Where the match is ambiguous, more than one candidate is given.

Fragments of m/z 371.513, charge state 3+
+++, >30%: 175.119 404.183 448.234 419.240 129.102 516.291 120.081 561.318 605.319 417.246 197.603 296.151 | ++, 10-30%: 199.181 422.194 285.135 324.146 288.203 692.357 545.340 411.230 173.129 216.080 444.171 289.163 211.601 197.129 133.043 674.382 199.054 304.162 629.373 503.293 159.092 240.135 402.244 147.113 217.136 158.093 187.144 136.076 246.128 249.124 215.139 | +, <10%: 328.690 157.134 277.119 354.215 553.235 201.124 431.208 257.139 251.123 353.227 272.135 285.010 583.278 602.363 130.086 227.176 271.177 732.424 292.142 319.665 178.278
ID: C(+57.02)MFEKLER
Assignment confidence: 99%
Mods: carbamidomethylation on C1 | Theoretical neutral mass: 1111.5154 Da | Bond coverage: 6 of 7
Peak annotations: 175.12 y1, 120.08 imm. F, 417.25 y3, 545.34 y4, 411.23 y6^2+, 133.04 a1, 674.38 y5, 304.16 y2, 158.09 y1-NH3, 328.69 y5-H2O^2+
Likely also present: HFHMIC(+57.02)IR, charge 3, m/z 371.85; its peaks: 285.14 b2, 288.20 y2, 422.19 b3, 448.23 y3, 553.24 b4, 561.32 y4, 692.36 y5

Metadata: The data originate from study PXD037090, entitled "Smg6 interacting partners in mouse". The analysed material came from Mus musculus. Sample conditions: material: chromatoid body from testis; genotype: control (Smg6 floxed, Ngn3-Cre negative); extract: DDX4 immunoprecipitation (chromatoid body isolation). The sample was digested using trypsin. Fragmentation was carried out by HCD, with LTQ Orbitrap Elite as the instrument.